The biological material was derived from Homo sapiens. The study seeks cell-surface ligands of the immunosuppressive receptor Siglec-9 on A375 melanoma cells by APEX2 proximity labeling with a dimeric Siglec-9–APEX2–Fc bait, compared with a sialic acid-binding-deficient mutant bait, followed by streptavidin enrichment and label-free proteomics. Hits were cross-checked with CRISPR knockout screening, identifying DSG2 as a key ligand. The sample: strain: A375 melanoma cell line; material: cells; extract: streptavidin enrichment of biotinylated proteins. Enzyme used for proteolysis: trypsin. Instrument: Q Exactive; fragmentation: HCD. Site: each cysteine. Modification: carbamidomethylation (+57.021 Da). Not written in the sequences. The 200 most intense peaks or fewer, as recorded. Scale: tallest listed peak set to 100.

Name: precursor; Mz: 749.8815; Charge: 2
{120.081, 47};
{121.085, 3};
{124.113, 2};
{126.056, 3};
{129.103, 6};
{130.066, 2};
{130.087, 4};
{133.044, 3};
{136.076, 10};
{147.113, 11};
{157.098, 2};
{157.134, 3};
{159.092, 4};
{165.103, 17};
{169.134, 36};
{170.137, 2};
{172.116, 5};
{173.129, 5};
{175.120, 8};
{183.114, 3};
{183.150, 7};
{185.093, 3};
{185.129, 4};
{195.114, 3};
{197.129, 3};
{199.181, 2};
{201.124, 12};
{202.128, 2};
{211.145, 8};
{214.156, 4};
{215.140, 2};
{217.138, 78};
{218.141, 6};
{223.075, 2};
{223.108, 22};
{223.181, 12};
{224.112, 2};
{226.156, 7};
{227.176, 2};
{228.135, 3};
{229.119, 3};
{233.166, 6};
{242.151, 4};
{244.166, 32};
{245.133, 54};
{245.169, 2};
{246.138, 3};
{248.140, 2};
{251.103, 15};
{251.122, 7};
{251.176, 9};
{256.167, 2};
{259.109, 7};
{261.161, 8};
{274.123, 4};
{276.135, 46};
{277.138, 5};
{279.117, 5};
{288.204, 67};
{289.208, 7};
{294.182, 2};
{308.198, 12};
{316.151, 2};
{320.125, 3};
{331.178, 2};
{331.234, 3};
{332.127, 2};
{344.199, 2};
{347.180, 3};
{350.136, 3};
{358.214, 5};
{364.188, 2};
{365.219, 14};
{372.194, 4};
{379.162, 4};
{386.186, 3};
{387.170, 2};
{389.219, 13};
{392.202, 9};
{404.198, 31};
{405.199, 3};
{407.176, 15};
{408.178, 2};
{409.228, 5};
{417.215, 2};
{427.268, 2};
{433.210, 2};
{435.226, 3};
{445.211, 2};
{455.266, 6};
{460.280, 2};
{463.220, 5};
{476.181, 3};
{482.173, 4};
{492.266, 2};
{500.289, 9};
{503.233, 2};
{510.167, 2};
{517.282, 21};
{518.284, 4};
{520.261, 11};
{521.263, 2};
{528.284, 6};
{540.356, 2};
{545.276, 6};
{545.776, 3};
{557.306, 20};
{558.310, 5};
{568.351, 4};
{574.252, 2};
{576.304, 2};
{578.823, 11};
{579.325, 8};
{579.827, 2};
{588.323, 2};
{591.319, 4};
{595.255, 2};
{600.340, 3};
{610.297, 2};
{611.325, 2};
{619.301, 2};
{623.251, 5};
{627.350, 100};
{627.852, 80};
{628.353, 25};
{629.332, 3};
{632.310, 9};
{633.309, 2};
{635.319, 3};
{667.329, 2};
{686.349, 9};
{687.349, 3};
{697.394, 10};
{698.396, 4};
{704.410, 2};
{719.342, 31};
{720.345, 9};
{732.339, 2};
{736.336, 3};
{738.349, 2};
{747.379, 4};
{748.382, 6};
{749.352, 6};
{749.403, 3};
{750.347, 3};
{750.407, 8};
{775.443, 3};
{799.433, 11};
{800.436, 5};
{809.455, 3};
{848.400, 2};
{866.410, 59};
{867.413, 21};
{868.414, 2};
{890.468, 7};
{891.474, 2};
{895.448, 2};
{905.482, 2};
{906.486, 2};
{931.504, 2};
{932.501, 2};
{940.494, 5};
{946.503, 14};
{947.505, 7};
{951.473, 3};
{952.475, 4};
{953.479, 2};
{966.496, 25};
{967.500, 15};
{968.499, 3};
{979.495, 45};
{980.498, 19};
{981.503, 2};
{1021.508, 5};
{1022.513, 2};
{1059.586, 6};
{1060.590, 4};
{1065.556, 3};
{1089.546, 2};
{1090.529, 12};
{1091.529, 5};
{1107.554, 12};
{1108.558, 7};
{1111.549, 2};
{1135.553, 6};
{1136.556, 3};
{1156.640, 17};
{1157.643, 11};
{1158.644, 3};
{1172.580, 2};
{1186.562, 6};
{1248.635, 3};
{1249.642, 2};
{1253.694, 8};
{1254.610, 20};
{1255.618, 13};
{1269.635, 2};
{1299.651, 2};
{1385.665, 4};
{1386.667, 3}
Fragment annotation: y(1) +K at 147.113; y(2) +P at 244.166; y(3) +C at 404.198; y(4) +I at 517.282; y(5) +D at 632.310; y(6) +S at 719.342; y(7) +F at 866.410; y(8) +L at 979.495; y(9) +Q at 1107.554; y(11) +MF at 1385.665; b(2) +IM at 245.133; b(3) +F at 392.202; b(4) +Q at 520.261; y(1)-H2O at 129.103; y(1)-NH3 at 130.087; y(2)-H2O at 226.156; y(3)-H2O at 386.186; y(3)-NH3 at 387.170; y(7)-H2O at 848.400; y(9)-H2O at 1089.546; y(9)-NH3 at 1090.529; y(9)-H2O^2+ at 545.276; y(10)-NH3^2+ at 619.301; b(4)-NH3 at 503.233; a(2) at 217.138; a(4) at 492.266; internal SDI at 316.151; internal FSD-H2O at 332.127; internal FSD at 350.136; internal FQL at 389.219; internal MFQ at 407.176; internal LFSD at 463.220; internal SDIC at 476.181; immonium F at 120.081; immonium C(cam) at 133.044; immonium F isotope at 121.085; a(2) isotope at 218.141; y(2) isotope at 245.169; b(2) isotope at 246.138; y(3) isotope at 405.199; internal MFQ isotope at 408.178; y(4) isotope at 518.284; b(4) isotope at 521.263; y(9)-H2O^2+ isotope at 545.776; y(5) isotope at 633.309; y(6) isotope at 720.345; y(7) isotope at 867.413; y(7) 2nd isotope at 868.414; y(8) isotope at 980.498; y(8) 2nd isotope at 981.503; y(9)-NH3 isotope at 1091.529; y(9) isotope at 1108.558; y(11) isotope at 1386.667
Match: IMFQLFSDICPK 90%
PTMs: only the fixed ones | Chemical formula: C69H107N15O18S2 | Error: +8.3 ppm | Intensity explained: 37% | Taxon: Homo sapiens | Observed mass: 1497.748 Da | Residues whose order the peaks leave open: none